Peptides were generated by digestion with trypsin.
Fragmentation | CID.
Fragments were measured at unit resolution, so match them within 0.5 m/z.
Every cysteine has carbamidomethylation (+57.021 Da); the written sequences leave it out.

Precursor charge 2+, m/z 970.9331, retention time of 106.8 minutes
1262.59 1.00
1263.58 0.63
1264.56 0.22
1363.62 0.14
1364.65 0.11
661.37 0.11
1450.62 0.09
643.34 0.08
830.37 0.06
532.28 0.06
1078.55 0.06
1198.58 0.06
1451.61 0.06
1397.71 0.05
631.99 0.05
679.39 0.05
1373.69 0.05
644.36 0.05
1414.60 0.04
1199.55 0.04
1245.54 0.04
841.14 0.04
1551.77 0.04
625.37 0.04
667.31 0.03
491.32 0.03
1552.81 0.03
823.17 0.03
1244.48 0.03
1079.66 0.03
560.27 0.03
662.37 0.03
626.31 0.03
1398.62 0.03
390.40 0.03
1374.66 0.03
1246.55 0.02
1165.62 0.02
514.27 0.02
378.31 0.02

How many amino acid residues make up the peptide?
A total of 17 residues.

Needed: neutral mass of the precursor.
The expression (m/z − 1.00728) × 2 evaluates to 1939.852 Da.

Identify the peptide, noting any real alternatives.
{"LFETSTPSFTYM[+15.9949]NDGSK": "99%"}

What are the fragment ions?
1262.59: y11, 1263.58: y11 13C, 1363.62: y12, 1364.65: y12 13C, 661.37: b6-H2O, 1450.62: y13, 830.37: y7, 1078.55: y9, 1451.61: y13 13C, 631.99: y11++, 679.39: b6, 1245.54: y11-NH3, 841.14: y15++, 1551.77: y14, 667.31: y6, 491.32: b4, 1552.81: y14 13C, 1244.48: y11-H2O, 1079.66: y9 13C, 560.27: b5-H2O, 1246.55: y11-NH3 13C, 1165.62: y10

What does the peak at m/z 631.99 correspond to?
It is y11++ at m/z 631.99: the last 11 residues (PSFTYMNDGSK), charge 2+.

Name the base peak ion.
m/z 1262.59 is y11: the last 11 residues (PSFTYMNDGSK), charge 1+.

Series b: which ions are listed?
b4 and b6.

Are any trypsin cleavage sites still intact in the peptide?
No.